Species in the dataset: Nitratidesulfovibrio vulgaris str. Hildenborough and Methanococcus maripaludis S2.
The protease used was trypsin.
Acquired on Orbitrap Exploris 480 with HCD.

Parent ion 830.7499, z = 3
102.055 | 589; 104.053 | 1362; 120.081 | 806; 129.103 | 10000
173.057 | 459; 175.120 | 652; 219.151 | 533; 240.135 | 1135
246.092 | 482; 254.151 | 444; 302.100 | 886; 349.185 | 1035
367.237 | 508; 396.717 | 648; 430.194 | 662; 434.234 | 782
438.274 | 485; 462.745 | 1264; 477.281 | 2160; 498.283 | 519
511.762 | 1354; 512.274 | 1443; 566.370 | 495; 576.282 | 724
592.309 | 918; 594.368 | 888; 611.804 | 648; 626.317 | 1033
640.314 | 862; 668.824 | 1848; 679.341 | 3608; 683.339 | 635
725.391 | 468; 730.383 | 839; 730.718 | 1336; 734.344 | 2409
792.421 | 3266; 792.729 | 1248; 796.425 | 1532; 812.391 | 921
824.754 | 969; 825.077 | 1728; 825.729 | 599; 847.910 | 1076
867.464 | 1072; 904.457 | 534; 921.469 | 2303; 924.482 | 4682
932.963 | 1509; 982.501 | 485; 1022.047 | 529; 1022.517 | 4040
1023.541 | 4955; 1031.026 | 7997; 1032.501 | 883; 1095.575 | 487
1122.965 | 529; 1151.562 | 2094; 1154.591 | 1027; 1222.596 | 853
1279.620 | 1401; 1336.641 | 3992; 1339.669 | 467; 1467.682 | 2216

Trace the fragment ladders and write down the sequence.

The precursor has m/z 830.7499 and charge 3+, which gives a neutral mass of 2489.228 Da.

y series read C-terminus first; origin at water plus a proton (19.018):
y1 175.120: +156.102 = R
y3 349.185: +174.065 = possibly A + C, or S + S (order not shown)
y4 477.281: +128.096 = K
y5 592.309: +115.028 = D
y6 679.341: +87.032 = S
y7 792.421: +113.080 = L/I
y8 921.469: +129.048 = E
y9 1022.517: +101.048 = T
y10 1151.562: +129.045 = E
y11 1222.596: +71.034 = A
y12 1279.620: +57.024 = G
y13 1336.641: +57.021 = G
y14 1467.682: +131.041 = M
Remainder from the last y ion to MH+: 1022.55 = residues left unassigned

b ladder from the N-terminus, baseline proton = 1.007:
b2 173.057: +172.050 = possibly D + G (order not shown)
b3 302.100: +129.043 = E
b4 430.194: +128.094 = K
b6 626.317: +196.123 = possibly P + V (order not shown)
b7 683.339: +57.022 = G
b8 796.425: +113.086 = L/I
b9 867.464: +71.039 = A
b10 924.482: +57.018 = G
b12 1154.591: +230.109 = possibly E + T, or M + V (order not shown)
b(n) 1339.669: +185.078 = possibly A + N, or G + Q (order not shown)

From b 924.482, y 1467.682 and the neutral mass: 99.08 = V

Sequence with mass gaps: [172.050]EK[196.123]GLAGVMGGAETELSDK[174.065]R. Any L could be I.

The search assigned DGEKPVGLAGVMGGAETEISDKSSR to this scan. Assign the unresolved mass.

172.050: DG, 172.048 by calculation
196.123: PV, 196.121 by calculation
174.065: SS, 174.064 by calculation
Peptide mass: 2489.207 Da (calculated).

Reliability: 0.99
Ion assignments: 175.120 (y1); 349.185 (y3); 477.281 (y4); 592.309 (y5); 679.341 (y6); 792.421 (y7); 396.717 (y7(2+)); 921.469 (y8); 1022.517 (y9); 511.762 (y9(2+)); 1151.562 (y10); 576.282 (y10(2+)); 1222.596 (y11); 611.804 (y11(2+)); 1279.620 (y12); 640.314 (y12(2+)); 1336.641 (y13); 668.824 (y13(2+)); 1467.682 (y14); 734.344 (y14(2+)); 812.391 (y16(2+)); 847.910 (y17(2+)); 904.457 (y18(2+)); 932.963 (y19(2+)); 982.501 (y20(2+)); 1031.026 (y21(2+)); 730.383 (y22(3+)); 173.057 (b2); 302.100 (b3); 430.194 (b4); 626.317 (b6); 683.339 (b7); 796.425 (b8); 867.464 (b9); 434.234 (b9(2+)); 924.482 (b10); 462.745 (b10(2+)); 1154.591 (b12); 1339.669 (b15); 825.077 (p-17(3+)); 246.092 (MGG internal); 254.151 (PVG internal); 367.237 (PVGL internal); 438.274 (PVGLA internal); 102.055 (Imm-E); 104.053 (Imm-M); 730.718 (y22(3+)+i)